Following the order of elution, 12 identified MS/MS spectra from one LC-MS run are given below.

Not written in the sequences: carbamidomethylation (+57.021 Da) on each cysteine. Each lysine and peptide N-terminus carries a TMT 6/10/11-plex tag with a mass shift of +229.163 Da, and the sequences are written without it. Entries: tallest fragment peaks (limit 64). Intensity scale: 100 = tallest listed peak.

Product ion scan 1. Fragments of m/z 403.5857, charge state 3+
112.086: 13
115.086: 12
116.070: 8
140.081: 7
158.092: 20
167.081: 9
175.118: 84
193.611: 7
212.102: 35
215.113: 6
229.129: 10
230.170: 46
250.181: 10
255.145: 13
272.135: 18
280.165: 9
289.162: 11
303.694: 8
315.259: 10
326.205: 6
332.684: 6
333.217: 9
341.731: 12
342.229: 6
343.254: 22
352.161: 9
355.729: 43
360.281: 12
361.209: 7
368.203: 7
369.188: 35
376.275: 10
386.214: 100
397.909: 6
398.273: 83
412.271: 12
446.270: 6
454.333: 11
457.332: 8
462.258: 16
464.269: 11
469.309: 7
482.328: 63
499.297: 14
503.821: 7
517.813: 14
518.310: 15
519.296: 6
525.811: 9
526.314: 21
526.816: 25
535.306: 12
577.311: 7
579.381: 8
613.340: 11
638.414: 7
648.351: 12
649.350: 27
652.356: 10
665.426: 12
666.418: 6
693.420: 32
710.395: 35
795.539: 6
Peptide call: LRPNIPNR - firm
Matched intensity: 59%
Residues the ladder does not order: none
Fragment matches:
112.09  imm. R-NH3
158.09  y1-NH3
175.12  y1
193.61  y3++
212.10  int. PN
230.17  cleaved tag
250.18  b2++
272.14  y2-NH3
289.16  y2
315.26  a1
343.25  b1
355.73  b4++
368.20  y3-H2O
369.19  y3-NH3
386.21  y3
397.91  p-NH3+++
412.27  b5++
482.33  b2-NH3
499.30  y4
517.81  b7++
518.31  b7++ iso1
579.38  b3-NH3
613.34  y5
693.42  b4-NH3
710.40  y6

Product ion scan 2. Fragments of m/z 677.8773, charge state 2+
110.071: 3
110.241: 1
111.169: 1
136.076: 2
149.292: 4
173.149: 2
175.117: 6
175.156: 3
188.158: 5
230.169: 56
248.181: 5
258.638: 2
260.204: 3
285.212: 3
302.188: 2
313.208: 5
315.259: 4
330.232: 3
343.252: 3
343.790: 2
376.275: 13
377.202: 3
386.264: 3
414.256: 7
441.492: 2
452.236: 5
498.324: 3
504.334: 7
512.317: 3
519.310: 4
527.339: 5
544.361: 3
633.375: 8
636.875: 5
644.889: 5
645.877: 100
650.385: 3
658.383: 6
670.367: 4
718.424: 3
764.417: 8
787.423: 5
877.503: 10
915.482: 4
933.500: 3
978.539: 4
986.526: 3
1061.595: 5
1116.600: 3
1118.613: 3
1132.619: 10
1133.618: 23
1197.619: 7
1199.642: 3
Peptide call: M(+15.99)TIMEQK - good
Matched intensity: 59%
Taxon: Mus musculus
Residues the ladder does not order: none
Fragment matches:
230.17  cleaved tag
376.28  y1
377.20  b1
414.26  b2-CH4SO
504.33  y2
527.34  b3-CH4SO
633.38  y3
645.88  p-CH4SO++
658.38  b4-CH4SO
764.42  y4
787.42  b5-CH4SO
877.50  y5
915.48  b6-CH4SO
978.54  y6

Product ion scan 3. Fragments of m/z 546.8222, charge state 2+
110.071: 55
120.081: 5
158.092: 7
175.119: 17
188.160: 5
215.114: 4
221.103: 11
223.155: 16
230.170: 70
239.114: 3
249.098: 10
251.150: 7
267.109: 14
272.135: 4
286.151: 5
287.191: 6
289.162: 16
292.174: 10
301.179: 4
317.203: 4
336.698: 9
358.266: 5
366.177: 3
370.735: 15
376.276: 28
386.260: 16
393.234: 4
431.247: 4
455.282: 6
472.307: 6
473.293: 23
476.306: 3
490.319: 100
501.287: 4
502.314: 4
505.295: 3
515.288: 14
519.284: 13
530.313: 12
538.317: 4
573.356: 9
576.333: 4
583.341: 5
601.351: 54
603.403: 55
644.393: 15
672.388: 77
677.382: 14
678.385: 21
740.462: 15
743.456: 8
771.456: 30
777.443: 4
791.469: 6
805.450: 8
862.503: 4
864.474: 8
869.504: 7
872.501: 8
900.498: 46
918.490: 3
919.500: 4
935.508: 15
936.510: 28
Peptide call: SGGVFIAGR - good
Matched intensity: 14%
Taxon: Mus musculus
Residues the ladder does not order: I6-G8
Fragment matches:
120.08  imm. F
158.09  y1-NH3
175.12  y1
215.11  y2-NH3
230.17  cleaved tag
286.15  y3-NH3
317.20  b1
431.25  b3
530.31  b4
677.38  b5

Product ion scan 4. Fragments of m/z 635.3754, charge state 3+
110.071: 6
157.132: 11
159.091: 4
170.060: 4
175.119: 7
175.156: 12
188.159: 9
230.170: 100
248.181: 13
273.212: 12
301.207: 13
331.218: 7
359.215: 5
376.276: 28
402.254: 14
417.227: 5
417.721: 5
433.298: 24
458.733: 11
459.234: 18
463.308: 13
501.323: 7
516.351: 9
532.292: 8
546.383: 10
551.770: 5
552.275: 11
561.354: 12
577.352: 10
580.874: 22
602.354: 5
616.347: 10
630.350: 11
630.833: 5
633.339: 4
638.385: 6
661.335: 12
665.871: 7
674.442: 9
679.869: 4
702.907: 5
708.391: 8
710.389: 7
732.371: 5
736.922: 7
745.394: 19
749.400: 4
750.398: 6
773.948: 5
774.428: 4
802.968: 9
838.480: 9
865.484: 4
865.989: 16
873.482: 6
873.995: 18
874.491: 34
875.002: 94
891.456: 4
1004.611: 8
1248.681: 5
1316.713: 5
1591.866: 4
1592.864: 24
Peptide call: ENGKEENVLGK - good
Matched intensity: 22%
Taxon: Mus musculus
Residues the ladder does not order: N2-V8
Fragment matches:
230.17  cleaved tag
331.22  a1
359.22  b1
376.28  y1
433.30  y2
546.38  y3
679.87  b8++
Likely interfering peptide: ATVEDEKLQGK (3+, m/z 635.71): b2 402.25, b3 501.32, y3 561.35, y4 674.44, b5 745.39

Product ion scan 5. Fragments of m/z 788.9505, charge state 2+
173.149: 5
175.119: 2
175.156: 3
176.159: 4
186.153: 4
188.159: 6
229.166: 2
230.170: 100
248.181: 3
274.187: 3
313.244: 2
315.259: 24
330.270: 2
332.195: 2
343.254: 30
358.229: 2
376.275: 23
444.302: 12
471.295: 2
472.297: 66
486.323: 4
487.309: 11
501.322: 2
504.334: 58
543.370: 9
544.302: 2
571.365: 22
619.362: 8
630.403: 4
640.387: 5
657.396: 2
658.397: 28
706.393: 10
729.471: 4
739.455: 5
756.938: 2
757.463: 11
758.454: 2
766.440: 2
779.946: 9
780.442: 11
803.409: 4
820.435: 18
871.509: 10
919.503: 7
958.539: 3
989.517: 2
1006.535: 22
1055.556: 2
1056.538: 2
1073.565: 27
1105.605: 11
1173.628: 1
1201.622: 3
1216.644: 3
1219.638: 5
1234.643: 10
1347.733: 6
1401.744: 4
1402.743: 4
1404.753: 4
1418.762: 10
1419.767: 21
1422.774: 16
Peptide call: LEVSVNSDQK - firm
Matched intensity: 83%
Taxon: Mus musculus
Residues the ladder does not order: none
Fragment matches:
230.17  cleaved tag
315.26  a1
343.25  b1
376.28  y1
444.30  a2
472.30  b2
486.32  y2-H2O
487.31  y2-NH3
504.33  y2
543.37  a3
544.30  y8-H2O++
571.37  b3
619.36  y3
630.40  a4
640.39  b4-H2O
658.40  b4
706.39  y4
729.47  a5
739.46  b5-H2O
757.46  b5
779.95  p-H2O++
780.44  p-NH3++
803.41  y5-NH3
820.44  y5
871.51  b6
919.50  y6
958.54  b7
989.52  y7-NH3
1006.54  y7
1055.56  b8-H2O
1056.54  b8-NH3
1073.57  b8
1105.61  y8
1173.63  a9
1201.62  b9
1216.64  y9-H2O
1234.64  y9

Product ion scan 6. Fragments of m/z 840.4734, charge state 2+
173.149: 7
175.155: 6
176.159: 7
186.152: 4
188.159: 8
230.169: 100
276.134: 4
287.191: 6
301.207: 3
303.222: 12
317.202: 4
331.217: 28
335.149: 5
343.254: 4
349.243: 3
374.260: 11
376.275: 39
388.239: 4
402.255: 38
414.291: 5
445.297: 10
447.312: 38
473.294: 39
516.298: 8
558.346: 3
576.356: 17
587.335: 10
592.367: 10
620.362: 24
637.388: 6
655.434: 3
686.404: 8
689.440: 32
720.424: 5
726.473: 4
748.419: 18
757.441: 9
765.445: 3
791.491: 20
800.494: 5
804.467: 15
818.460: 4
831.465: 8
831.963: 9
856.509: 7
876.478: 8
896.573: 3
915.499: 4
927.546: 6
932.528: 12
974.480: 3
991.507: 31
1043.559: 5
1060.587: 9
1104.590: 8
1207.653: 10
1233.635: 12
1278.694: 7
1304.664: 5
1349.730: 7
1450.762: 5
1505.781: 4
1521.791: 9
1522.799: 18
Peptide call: TAAFQQDLEAK - firm
Matched intensity: 75%
Residues the ladder does not order: none
Fragment matches:
230.17  cleaved tag
276.13  int. FQ
303.22  a1
331.22  b1
374.26  a2
376.28  y1
402.26  b2
445.30  a3
447.31  y2
473.29  b3
558.35  y3-H2O
576.36  y3
592.37  a4
620.36  b4
689.44  y4
720.42  a5
748.42  b5
804.47  y5
831.47  p-H2O++
831.96  p-NH3++
876.48  b6
915.50  y6-NH3
932.53  y6
974.48  b7-NH3
991.51  b7
1043.56  y7-NH3
1060.59  y7
1104.59  b8
1207.65  y8
1233.64  b9
1278.69  y9
1304.66  b10
1349.73  y10

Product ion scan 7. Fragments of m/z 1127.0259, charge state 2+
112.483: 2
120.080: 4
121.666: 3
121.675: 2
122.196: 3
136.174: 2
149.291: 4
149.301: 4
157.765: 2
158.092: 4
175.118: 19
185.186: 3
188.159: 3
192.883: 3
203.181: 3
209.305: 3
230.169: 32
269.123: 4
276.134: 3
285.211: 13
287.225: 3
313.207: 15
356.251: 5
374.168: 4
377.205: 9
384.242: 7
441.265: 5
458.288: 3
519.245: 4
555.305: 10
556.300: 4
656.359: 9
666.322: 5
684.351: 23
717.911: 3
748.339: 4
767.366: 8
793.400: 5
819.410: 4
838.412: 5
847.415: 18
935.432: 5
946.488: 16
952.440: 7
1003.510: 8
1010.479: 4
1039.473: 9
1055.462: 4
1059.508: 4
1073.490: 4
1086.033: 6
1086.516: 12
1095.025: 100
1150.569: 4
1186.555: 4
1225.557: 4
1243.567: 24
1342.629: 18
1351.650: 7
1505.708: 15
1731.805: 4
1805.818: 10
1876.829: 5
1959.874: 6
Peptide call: M(+15.99)AGNEYVGFSNATFQSER - firm
Matched intensity: 69%
Residues the ladder does not order: G3-E5, Q15-E17
Fragment matches:
120.08  imm. F
158.09  y1-NH3
175.12  y1
230.17  cleaved tag
374.17  y3-NH3
377.21  b1
384.24  b2-CH4SO
441.27  b3-CH4SO
519.25  y4
555.31  b4-CH4SO
666.32  y5
684.35  b5-CH4SO
748.34  b5
767.37  y6
838.41  y7
847.42  b6-CH4SO
935.43  y8-NH3
952.44  y8
1010.48  b7
1039.47  y9
1095.03  p-CH4SO++
1150.57  b9-CH4SO
1186.56  y10
1225.56  y11-H2O
1243.57  y11
1342.63  y12
1351.65  b11-CH4SO
1505.71  y13
1805.82  y16
1876.83  y17

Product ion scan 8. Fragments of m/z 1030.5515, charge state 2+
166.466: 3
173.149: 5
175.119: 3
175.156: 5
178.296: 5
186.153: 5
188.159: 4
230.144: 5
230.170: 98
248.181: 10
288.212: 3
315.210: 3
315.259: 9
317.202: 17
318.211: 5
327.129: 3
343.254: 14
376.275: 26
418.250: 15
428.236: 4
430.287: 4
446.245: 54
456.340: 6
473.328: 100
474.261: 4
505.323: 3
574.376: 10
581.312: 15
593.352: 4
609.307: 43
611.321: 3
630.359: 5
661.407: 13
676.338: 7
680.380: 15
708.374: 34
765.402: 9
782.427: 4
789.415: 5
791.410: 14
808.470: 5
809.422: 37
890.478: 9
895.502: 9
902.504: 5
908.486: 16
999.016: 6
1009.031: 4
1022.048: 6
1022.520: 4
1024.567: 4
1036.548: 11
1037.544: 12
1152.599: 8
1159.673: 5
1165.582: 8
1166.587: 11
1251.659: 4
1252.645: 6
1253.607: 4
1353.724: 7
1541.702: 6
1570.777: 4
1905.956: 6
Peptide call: SEYVTVQESFSTPK - firm
Matched intensity: 75%
Taxon: Mus musculus
Residues the ladder does not order: none
Fragment matches:
230.17  cleaved tag
317.20  b1
376.28  y1
418.25  a2
428.24  b2-H2O
446.25  b2
473.33  y2
574.38  y3
581.31  a3
609.31  b3
661.41  y4
680.38  a4
708.37  b4
791.41  b5-H2O
808.47  y5
809.42  b5
890.48  b6-H2O
895.50  y6
908.49  b6
1022.05  p-NH3++
1036.55  b7
1037.54  b7 iso1
1152.60  y8
1165.58  b8
1166.59  b8 iso1
1251.66  y9

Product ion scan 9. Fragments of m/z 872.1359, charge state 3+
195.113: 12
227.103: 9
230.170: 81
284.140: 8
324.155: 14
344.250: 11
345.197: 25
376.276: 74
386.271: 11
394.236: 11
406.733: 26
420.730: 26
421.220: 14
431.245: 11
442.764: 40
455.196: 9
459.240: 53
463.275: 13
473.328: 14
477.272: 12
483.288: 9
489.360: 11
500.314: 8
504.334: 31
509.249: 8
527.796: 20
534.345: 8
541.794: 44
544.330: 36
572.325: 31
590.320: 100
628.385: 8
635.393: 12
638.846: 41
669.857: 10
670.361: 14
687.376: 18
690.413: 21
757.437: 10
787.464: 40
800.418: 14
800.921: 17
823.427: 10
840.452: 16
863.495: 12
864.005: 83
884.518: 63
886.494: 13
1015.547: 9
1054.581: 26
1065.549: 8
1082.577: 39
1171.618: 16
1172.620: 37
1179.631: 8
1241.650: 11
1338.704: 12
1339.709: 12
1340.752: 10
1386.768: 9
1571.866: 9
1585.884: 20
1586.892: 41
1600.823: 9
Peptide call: GGRPNEIEPPPPEMPPWQK - firm
Matched intensity: 60%
Residues the ladder does not order: G1-R3, P4-E6, P12-E13
Fragment matches:
195.11  int. PP
227.10  int. EP
230.17  cleaved tag
284.14  int. PW
324.16  int. EPP
376.28  y1
394.24  y4++
420.73  b6++
442.76  y5++
455.20  int. PPEM
477.27  b7++
483.29  b3-NH3
500.31  b3
504.33  y2
509.25  int. PPWQ
541.79  b8++
590.32  b9++
638.85  b10++
669.86  y9++
670.36  y9++ iso1
687.38  b11++
690.41  y3
787.46  y4
800.42  b13++
800.92  b13++ iso1
823.43  b6-NH3
840.45  b6
884.52  y5
1054.58  a8
1065.55  b8-NH3
1082.58  b8
1179.63  b9
1241.65  y8
1338.70  y9
1339.71  y9 iso1

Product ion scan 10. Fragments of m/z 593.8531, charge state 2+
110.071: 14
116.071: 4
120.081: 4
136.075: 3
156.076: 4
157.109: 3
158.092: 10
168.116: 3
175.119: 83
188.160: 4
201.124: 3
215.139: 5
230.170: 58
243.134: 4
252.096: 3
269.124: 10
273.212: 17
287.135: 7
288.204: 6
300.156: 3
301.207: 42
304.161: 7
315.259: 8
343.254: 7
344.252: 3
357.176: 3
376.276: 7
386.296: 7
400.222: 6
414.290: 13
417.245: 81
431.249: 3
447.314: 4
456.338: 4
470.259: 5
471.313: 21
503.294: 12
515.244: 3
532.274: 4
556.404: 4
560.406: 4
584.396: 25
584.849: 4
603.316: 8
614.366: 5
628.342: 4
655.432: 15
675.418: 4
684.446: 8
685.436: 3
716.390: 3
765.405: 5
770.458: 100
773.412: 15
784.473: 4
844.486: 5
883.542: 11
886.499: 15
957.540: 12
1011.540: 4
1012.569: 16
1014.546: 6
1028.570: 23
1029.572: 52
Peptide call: ALGLADLER - firm
Matched intensity: 69%
Residues the ladder does not order: none
Fragment matches:
157.11  y1-H2O
158.09  y1-NH3
175.12  y1
215.14  int. LE-CO
230.17  cleaved tag
243.13  int. LE
273.21  a1
287.14  y2-NH3
300.16  int. LAD
301.21  b1
304.16  y2
357.18  int. GLAD
386.30  a2
400.22  y3-NH3
414.29  b2
417.25  y3
471.31  b3
515.24  y4-NH3
532.27  y4
556.40  a4
584.40  b4
584.85  p-H2O++
603.32  y5
655.43  b5
716.39  y6
770.46  b6
773.41  y7
883.54  b7
886.50  y8

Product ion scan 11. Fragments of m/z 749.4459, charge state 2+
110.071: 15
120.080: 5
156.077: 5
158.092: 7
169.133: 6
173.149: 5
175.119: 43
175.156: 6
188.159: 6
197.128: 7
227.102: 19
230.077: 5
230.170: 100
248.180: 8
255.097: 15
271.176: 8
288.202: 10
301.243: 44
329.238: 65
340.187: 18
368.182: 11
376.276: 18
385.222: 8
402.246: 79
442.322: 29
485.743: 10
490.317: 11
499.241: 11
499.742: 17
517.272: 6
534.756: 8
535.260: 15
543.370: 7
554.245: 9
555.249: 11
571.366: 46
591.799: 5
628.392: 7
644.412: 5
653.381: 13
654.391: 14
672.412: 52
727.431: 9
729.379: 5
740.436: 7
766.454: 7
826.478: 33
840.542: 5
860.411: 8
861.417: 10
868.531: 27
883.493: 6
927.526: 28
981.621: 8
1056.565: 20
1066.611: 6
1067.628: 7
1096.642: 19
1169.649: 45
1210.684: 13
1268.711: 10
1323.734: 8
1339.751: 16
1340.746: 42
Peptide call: VLETPVIDNIR - firm
Matched intensity: 65%
Residues the ladder does not order: P5-V6
Fragment matches:
158.09  y1-NH3
169.13  int. PV-CO
175.12  y1
197.13  int. PV
230.08  int. DN
230.17  cleaved tag
271.18  y2-NH3
288.20  y2
301.24  a1
329.24  b1
385.22  y3-NH3
402.25  y3
442.32  b2
517.27  y4
543.37  a3
571.37  b3
644.41  a4
672.41  b4
740.44  p-H2O++
826.48  y7
840.54  a6
868.53  b6
927.53  y8
981.62  b7
1056.57  y9
1096.64  b8
1169.65  y10
1210.68  b9

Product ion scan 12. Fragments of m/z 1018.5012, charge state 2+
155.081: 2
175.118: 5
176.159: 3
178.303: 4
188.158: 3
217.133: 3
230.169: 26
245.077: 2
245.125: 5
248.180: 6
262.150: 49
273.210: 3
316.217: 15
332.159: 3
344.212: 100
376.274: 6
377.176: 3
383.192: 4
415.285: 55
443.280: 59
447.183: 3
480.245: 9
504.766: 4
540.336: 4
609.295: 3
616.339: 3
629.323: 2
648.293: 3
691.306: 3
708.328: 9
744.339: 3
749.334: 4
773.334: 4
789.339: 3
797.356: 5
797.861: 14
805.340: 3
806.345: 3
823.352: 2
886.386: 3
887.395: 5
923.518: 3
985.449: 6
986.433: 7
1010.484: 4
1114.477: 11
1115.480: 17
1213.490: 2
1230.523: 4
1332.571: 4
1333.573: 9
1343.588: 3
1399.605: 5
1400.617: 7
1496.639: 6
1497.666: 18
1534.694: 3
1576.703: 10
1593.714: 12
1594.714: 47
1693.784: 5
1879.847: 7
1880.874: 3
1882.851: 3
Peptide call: NVPPGLDEYNPFSDSR - firm
Matched intensity: 62%
Residues the ladder does not order: G5-D7, E8-N10, P11-S13
Fragment matches:
155.08  int. PG
175.12  y1
230.17  cleaved tag
245.08  int. DE
245.13  y2-NH3
262.15  y2
316.22  a1
332.16  int. PFS
344.21  b1
377.18  y3
383.19  int. PGLD
415.29  a2
443.28  b2
447.18  y4-NH3
480.25  int. PPGLD
540.34  b3
691.31  y6-NH3
708.33  y6
797.36  y14++
805.34  y7-NH3
1114.48  y9
1399.61  y12
1400.62  y12 iso1
1593.71  y14

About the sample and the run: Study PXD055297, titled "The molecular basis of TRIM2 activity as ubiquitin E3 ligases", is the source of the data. Species in the dataset: Homo sapiens and Mus musculus. Experimental condition: method: TMT isobaric labelling, high pH reversed-phase fractionation, nanoLC-MS/MS DDA; fraction: fraction 11. Digested with trypsin. Fragmentation used: HCD.